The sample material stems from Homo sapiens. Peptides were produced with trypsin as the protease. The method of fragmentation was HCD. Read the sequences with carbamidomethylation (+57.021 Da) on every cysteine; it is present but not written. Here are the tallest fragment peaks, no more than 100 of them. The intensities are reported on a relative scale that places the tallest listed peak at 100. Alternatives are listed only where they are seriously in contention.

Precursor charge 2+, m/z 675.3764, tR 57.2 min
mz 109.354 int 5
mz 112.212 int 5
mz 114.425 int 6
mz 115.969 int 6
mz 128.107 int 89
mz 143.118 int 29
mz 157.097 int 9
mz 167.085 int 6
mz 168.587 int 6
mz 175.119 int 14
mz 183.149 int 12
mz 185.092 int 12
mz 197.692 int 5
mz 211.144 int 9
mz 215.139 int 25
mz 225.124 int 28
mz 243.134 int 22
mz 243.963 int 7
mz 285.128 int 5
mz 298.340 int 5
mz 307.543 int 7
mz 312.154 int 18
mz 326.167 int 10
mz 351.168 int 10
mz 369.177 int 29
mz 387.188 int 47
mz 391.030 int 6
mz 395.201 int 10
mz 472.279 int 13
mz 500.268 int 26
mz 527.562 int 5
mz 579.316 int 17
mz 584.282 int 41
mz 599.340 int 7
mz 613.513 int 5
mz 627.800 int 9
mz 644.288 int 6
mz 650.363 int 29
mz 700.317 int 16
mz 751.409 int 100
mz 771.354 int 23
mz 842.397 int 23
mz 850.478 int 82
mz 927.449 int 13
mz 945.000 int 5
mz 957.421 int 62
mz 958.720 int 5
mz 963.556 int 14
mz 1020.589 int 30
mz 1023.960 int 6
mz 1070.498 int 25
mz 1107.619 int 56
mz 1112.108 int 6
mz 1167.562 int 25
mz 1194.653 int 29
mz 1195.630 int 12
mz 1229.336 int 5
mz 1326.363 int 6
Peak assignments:
ion	m/z
y1+	175.119
y3+	395.201
y5+	579.316
y6+	650.363
y7+	751.409
y8+	850.478
y9+	963.556
y10+	1020.589
y11+	1107.619
y12+	1194.653
b2+	243.134
b4+	387.188
b5+	500.268
b6+	599.340
b2-H2O+	225.124
b3-H2O+	312.154
b4-H2O+	369.177
a1+	128.107
a2+	215.139
a5+	472.279
Putative peptide: [Acetyl]-LSSGLVTAALYGR (firm)
Modifications: acetylation on the N-terminus
Molecular formula: C60H100N16O19
Monoisotopic mass: 1348.7351 Da
Error: +2.4 ppm
Matched intensity: 60%
Bond coverage: 10 of 12
From protein: Biotinidase (BTD, P43251)
Precursor neutral mass: 1348.738 Da